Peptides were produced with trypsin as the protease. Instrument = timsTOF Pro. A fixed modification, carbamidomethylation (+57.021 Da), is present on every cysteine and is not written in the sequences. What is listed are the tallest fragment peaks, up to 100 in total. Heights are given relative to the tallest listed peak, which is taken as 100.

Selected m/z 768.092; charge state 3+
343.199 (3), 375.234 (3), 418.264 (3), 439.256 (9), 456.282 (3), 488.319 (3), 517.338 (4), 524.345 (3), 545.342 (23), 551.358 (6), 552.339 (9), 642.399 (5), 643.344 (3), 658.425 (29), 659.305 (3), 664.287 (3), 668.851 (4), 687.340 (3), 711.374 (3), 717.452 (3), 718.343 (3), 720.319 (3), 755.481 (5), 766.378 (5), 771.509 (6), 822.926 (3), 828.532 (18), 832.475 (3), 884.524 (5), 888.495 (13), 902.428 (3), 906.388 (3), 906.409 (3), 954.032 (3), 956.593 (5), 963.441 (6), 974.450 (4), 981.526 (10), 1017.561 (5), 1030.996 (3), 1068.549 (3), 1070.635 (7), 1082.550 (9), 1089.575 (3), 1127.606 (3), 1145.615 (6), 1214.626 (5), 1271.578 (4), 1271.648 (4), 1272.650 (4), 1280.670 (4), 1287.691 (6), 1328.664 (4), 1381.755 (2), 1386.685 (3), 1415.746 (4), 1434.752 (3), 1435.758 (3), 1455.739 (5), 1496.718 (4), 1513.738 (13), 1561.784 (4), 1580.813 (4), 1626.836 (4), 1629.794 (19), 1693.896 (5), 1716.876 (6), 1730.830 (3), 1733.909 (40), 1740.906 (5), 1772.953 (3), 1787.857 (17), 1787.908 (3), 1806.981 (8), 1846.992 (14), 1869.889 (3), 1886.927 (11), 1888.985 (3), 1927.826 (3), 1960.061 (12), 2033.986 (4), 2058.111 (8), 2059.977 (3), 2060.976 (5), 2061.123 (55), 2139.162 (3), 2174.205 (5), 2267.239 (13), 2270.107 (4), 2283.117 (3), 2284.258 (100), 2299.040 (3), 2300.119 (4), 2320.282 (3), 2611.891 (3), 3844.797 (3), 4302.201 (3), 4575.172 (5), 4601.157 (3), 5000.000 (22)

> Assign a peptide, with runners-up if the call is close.
QLTLIPHENWGGQGLLGLSIR [near certain, 99%]

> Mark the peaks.
343.199 = b_3, 375.234 = y_3, 439.256 = b_4-NH3, 456.282 = b_4, 488.319 = y_4, 545.342 = y_5, 551.358 = b_5-H2O, 552.339 = b_5-NH3, 658.425 = y_6, 664.287 = int. PHENW, 766.378 = b_14 2+, 771.509 = y_7, 822.926 = b_15 2+, 828.532 = y_8, 956.593 = y_9, 1070.635 = y_11, 1214.626 = b_10-H2O, 1271.648 = b_11-H2O, 1272.650 = b_11-NH3, 1328.664 = b_12-H2O, 1513.738 = b_14-H2O, 1626.836 = b_15-H2O, 1716.876 = y_16-NH3, 1733.909 = y_16, 1740.906 = b_16-NH3, 1846.992 = y_17, 1960.061 = y_18, 2061.123 = y_19, 2174.205 = y_20

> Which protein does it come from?
PDZ GRASP-type domain-containing protein (JYZ213_LOCUS6552, A0A813UGI6, Adineta steineri), residues 82 to 102 (not unique: other genes encoding it, 6).

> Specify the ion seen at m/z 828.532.
The ion at m/z 828.532 is y_8, corresponding to the last 8 residues (GLLGLSIR), charge 1+.

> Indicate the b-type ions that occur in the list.
b3, b4, b14 and b15.

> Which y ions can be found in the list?
y3, y4, y5, y6, y7, y8, y9, y11, y16, y17, y18, y19 and y20.